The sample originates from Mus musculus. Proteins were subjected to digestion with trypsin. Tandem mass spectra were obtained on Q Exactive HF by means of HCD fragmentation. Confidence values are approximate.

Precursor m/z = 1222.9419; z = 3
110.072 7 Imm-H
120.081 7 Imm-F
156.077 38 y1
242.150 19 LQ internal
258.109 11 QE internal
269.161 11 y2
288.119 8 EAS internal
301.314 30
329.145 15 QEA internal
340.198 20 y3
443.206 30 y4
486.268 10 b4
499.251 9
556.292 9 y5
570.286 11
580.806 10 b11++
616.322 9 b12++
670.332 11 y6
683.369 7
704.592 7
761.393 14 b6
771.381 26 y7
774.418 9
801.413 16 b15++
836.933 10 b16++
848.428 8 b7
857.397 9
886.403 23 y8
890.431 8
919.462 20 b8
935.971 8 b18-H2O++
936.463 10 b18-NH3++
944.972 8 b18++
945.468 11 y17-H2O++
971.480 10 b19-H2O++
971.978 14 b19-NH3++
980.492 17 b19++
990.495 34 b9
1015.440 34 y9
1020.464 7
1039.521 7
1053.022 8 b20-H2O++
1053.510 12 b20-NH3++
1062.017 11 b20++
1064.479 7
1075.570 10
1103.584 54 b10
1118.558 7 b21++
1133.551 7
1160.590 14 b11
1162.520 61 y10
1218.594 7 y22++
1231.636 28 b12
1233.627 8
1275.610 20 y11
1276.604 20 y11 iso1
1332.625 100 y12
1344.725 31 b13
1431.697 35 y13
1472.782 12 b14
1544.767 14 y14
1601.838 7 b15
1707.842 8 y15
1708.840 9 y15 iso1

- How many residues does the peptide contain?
  34 residues long.

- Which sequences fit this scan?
  TDLRFQSAAIGALQEASEAYLVGLFEDTNLCAIH
ID confidence: almost certain, 99%

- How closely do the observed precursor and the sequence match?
  The mass error is +0.1 ppm, as the calculated m/z is 1222.9418.

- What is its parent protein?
  Histone H3.3 (H3-3a, P84244), residues 81 to 114 (shared; other genes: 1).

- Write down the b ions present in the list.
  b4, b6, b7, b8, b9, b10, b11, b12, b13, b14, b15, b16, b18, b19, b20 and b21.